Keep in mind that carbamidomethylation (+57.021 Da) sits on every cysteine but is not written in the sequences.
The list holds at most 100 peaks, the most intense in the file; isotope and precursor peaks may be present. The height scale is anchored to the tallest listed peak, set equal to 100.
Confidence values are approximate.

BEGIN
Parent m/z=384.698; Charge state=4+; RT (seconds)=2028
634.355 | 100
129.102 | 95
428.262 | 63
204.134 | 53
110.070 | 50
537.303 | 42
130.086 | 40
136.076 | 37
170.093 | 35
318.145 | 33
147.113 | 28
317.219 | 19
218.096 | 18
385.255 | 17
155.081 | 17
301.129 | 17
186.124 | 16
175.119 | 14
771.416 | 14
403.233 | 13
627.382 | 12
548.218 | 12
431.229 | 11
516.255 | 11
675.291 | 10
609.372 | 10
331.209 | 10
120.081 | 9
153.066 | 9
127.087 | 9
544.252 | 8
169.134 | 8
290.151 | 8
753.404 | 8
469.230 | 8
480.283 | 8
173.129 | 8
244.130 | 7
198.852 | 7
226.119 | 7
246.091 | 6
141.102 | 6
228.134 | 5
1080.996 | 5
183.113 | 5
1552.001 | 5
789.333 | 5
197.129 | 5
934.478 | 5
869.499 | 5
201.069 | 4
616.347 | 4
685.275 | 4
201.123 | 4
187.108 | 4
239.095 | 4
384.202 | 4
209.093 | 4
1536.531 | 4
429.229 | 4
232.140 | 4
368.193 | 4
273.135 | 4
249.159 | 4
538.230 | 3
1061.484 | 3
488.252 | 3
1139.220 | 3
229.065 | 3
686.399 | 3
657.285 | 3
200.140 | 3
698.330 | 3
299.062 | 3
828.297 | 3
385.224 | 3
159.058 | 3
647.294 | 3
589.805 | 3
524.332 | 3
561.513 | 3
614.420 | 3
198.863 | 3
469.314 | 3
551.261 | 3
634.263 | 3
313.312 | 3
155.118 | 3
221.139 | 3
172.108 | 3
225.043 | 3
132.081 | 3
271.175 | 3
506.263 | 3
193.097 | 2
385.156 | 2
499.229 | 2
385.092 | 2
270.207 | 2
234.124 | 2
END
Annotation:
110.070 immonium H
129.102 y1-H2O
130.086 y1-NH3
136.076 immonium Y
147.113 y1
186.124 y2-H2O
187.108 y2-NH3
200.140 a2
204.134 y2
228.134 b2
317.219 y3
318.145 int(PGY)
431.229 int(PGYI)
480.283 y4
488.252 int(PGYIG)
537.303 y5
538.230 int(MDKY)
544.252 int(DKYH)
634.355 y6
771.416 y7
934.478 y8
Candidate: INMDKYHPGYIGK
Confidence: 99%
Mods: none | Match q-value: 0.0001 | From protein: Large ribosomal subunit protein uL15 (A0A5K4F6K1) | Organism: Schistosoma mansoni | Neutral mass: 1534.763 Da | Order not shown by the fragments: I1-N2, M3-K5

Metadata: Organism: Schistosoma mansoni. The sample: material: esophageal fragment; time: adult, 45 days after mouse infection. Protease: trypsin.